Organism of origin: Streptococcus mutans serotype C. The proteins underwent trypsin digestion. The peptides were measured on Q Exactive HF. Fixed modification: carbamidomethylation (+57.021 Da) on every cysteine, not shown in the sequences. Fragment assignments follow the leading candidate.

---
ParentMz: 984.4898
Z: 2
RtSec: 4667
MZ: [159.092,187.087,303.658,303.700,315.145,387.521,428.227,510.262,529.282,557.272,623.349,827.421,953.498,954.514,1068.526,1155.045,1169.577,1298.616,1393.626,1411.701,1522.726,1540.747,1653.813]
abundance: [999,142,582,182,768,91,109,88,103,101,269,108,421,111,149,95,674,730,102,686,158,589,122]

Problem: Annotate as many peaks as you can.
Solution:
mz,ion
510.262,y(4)
623.349,y(5) +I
953.498,y(8) +SKD
1068.526,y(9) +D
1169.577,y(10) +T
1298.616,y(11) +E
1411.701,y(12) +L
1540.747,y(13) +E
1653.813,y(14) +L
827.421,y(14)++
315.145,b(3) +GAW
428.227,b(4) +L
557.272,b(5) +E
1522.726,y(13)-H2O
159.092,immonium W

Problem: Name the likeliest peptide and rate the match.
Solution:
1. GAWLELETDSKDIAYTR [0.99]

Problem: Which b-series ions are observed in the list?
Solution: b3, b4 and b5.